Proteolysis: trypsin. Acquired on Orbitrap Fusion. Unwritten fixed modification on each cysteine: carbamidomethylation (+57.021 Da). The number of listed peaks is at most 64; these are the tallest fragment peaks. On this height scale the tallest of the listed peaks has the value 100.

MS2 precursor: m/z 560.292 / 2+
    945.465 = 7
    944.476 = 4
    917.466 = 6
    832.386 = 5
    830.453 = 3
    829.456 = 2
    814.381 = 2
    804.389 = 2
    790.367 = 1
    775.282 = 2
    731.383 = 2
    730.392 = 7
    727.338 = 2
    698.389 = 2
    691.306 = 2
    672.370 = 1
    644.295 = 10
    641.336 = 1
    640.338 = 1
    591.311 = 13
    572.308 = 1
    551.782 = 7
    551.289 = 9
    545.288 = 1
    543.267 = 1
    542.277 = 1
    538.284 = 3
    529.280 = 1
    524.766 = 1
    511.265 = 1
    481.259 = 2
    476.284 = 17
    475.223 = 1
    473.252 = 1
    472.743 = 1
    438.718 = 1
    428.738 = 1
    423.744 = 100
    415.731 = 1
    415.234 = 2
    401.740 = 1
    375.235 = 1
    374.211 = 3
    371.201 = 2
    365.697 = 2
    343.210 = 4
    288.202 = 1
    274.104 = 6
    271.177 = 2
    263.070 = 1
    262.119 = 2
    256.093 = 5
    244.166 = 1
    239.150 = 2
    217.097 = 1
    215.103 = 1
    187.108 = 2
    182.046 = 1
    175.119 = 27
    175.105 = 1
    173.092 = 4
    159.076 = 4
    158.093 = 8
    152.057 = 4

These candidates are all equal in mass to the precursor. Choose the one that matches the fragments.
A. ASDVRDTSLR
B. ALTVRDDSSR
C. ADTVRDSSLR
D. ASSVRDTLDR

Option: A; peptide: ASDVRDTSLR. b and y ions that find a matching peak: 15 for A, 4 for B, 6 for C and 6 for D.

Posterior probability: 99%
Assigned peaks:
* 175.119 = y1
* 288.202 = y2
* 375.235 = y3
* 476.284 = y4
* 591.311 = y5
* 374.211 = y6++
* 423.744 = y7++
* 481.259 = y8++
* 524.766 = y9++
* 159.076 = b2
* 274.104 = b3
* 529.280 = b5
* 644.295 = b6
* 832.386 = b8
* 945.465 = b9
* 158.093 = y1-NH3
* 271.177 = y2-NH3
* 730.392 = y6-NH3
* 365.697 = y6-NH3++
* 829.456 = y7-NH3
* 415.234 = y7-NH3++
* 944.476 = y8-NH3
* 472.743 = y8-NH3++
* 256.093 = b3-H2O
* 511.265 = b5-H2O
* 727.338 = b7-H2O
* 814.381 = b8-H2O
* 804.389 = a8
* 917.466 = a9
* 551.289 = p-H2O++
* 551.782 = p-NH3++
* 187.108 = int DV-CO
* 215.103 = int DV